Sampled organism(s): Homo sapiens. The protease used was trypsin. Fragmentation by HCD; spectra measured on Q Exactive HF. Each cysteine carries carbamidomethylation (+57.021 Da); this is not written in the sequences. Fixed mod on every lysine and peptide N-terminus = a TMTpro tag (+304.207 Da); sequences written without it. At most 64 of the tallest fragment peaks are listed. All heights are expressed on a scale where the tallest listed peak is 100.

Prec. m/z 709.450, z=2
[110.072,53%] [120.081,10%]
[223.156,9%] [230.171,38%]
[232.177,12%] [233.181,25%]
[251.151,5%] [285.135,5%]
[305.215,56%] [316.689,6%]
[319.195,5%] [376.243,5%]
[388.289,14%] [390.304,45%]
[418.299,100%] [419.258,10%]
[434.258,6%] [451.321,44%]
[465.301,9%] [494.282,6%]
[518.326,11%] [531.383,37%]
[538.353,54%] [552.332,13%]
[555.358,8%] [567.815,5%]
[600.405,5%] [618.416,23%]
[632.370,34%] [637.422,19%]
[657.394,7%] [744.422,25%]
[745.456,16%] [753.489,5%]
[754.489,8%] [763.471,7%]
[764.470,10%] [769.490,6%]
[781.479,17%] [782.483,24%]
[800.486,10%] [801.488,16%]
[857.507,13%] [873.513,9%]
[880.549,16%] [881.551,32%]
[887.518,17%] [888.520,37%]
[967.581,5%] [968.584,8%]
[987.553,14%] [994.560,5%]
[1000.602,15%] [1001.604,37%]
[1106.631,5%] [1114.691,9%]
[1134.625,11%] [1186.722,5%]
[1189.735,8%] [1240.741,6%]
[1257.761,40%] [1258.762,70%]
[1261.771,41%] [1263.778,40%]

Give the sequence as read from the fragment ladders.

A neutral mass of 1416.885 Da follows from the precursor at m/z 709.450 with charge 2+.

y series (read from the C-terminus; start 19.018, water plus a proton):
y1 451.321: +432.303 = K(+304.21)
y2 538.353: +87.032 = S
y3 637.422: +99.069 = V
y4 800.486: +163.064 = Y
y5 887.518: +87.032 = S
y6 1000.602: +113.084 = L/I
Last y -> MH+ (whole peptide): 417.29 = L/I with the terminal +304.21

With a proton (1.007) as the starting point, the b ladder from the N-terminus reads:
b1 418.299: +417.292 = L/I with the terminal +304.21
b2 531.383: +113.084 = L/I
b3 618.416: +87.033 = S
b4 781.479: +163.063 = Y
b5 880.549: +99.070 = V
b6 967.581: +87.032 = S
How far from the last b ion to MH+ minus water? 432.30 = K(+304.21)

The matching peptide is IISYVSK; 1416.884 Da is its calculated mass. These steps cannot tell L from I.

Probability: 99%
Labelled peaks: 418.299 b1, 305.215 intact tag, 538.353 y2, 390.304 a1, 451.321 y1, 531.383 b2, 618.416 b3, 637.422 y3, 781.479 b4, 887.518 y5, 880.549 b5, 1000.602 y6, 800.486 y4, 763.471 b4-H2O, 753.489 a4, 600.405 b3-H2O, 967.581 b6